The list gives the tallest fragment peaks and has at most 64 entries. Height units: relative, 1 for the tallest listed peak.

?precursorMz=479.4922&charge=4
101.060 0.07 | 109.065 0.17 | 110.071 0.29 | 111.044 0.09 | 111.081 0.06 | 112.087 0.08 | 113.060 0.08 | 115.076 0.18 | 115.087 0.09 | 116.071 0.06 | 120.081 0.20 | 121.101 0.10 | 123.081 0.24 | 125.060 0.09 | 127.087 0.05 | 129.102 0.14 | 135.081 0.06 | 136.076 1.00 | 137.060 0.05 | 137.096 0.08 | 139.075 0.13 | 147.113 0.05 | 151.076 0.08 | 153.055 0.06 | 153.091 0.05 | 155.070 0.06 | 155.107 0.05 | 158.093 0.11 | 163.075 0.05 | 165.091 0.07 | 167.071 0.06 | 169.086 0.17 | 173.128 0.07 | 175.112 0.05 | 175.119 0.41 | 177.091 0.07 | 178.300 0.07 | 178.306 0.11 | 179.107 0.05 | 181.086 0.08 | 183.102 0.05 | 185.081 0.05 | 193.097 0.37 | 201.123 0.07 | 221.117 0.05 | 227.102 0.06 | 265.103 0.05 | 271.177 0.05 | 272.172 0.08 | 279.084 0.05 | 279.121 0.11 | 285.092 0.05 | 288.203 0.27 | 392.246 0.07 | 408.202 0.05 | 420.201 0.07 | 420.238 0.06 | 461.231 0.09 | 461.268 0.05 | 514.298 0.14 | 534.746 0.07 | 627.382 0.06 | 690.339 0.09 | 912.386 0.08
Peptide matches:
- GYNAREYYDRLPELR (confidence 90%)
Mods: none; Formula: C85H127N25O26; Theoretical neutral mass: 1913.9384 Da; Backbone bonds with an ion: 5 of 14; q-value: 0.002; Organism: Scylla paramamosain; Measured neutral mass: 1913.940 Da; Stretches of unproven order: G1-D9, P12-E13
Peak labels: {"175.119": "y1", "288.203": "y2", "514.298": "y4", "627.382": "y5", "392.246": "y6²⁺", "158.093": "y1-NH3", "271.177": "y2-NH3", "193.097": "a2", "112.087": "Imm-R-NH3", "136.076": "Imm-Y"}

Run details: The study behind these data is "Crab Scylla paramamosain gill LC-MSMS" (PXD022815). Organism(s): Scylla paramamosain. Cleaved with trypsin. Instrument: Orbitrap Fusion Lumos; fragmentation: HCD.